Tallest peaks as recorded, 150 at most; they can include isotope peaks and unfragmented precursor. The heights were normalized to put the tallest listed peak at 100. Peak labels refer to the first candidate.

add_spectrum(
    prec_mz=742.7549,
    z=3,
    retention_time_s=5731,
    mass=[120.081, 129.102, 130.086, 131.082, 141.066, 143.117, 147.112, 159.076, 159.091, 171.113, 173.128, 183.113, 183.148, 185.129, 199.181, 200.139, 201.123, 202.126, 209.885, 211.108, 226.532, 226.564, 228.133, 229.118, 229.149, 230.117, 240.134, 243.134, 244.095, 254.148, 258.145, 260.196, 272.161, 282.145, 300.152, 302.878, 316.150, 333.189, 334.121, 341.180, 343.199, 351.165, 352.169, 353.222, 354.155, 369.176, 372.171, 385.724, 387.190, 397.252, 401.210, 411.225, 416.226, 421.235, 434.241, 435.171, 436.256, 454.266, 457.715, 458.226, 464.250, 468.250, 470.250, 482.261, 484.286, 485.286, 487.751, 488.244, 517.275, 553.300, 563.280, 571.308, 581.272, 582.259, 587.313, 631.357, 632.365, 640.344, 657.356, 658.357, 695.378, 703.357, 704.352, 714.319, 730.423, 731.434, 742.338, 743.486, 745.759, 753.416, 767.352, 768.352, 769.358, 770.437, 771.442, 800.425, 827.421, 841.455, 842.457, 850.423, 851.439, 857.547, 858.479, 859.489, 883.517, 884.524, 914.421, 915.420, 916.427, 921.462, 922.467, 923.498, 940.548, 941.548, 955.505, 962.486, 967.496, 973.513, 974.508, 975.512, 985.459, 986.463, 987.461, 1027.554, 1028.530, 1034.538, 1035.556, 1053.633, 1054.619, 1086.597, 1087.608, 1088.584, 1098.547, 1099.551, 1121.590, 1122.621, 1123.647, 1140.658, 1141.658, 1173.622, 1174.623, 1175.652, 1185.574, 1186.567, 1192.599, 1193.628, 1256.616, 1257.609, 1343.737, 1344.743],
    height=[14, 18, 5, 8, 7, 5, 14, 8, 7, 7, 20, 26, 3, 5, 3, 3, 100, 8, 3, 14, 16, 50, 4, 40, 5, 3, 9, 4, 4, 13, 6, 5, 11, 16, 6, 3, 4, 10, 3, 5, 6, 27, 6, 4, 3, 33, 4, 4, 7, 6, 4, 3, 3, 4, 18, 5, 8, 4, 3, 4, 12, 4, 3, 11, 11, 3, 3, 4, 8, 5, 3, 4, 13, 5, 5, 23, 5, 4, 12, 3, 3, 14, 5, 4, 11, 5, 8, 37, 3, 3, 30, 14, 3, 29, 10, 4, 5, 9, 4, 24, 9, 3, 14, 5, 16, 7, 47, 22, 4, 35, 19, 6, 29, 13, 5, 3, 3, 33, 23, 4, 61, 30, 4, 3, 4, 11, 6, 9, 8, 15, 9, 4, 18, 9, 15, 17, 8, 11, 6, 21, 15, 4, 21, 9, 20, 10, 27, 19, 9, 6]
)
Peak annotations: 120.081 -> Imm-F, 129.102 -> y1-H2O, 130.086 -> y1-NH3, 147.112 -> y1, 183.113 -> b2-NH3, 200.139 -> b2, 240.134 -> internal GLS-H2O, 258.145 -> internal GLS, 260.196 -> y2, 316.150 -> internal SID, 385.724 -> b7 2+, 397.252 -> y3, 421.235 -> y7-NH3 2+, 458.226 -> internal LNTE, 484.286 -> y4, 485.286 -> y4 isotope, 587.313 -> y10 2+, 631.357 -> y5, 632.365 -> y5 isotope, 657.356 -> b6, 658.357 -> b6 isotope, 730.423 -> y6, 753.416 -> b7-NH3, 770.437 -> b7, 771.442 -> b7 isotope, 841.455 -> y7-NH3, 842.457 -> y7-NH3 isotope, 858.479 -> y7, 859.489 -> y7 isotope, 883.517 -> b8, 884.524 -> b8 isotope, 940.548 -> b9, 941.548 -> b9 isotope, 955.505 -> y8-H2O, 973.513 -> y8, 974.508 -> y8 isotope, 975.512 -> y8 2nd isotope, 1053.633 -> b10, 1086.597 -> y9, 1087.608 -> y9 isotope, 1123.647 -> b11-NH3, 1140.658 -> b11, 1141.658 -> b11 isotope, 1173.622 -> y10, 1174.623 -> y10 isotope, 1343.737 -> y12, 1344.743 -> y12 isotope
Best hit: KALNTELIGLSIDQVFSHIK
Reliability: 99%
Precursor mass error: +0.4 ppm
Taxon: Fervidobacterium changbaicum
Observed mass: 2225.243 Da
Termini: one end was not made by the enzyme

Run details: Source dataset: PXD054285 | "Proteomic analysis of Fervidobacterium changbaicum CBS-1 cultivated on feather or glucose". The sample was obtained from Fervidobacterium changbaicum. Sample conditions: strain: CBS-1; genome: CP026721. Proteolysis: trypsin. Instrument used: Orbitrap Exploris 480.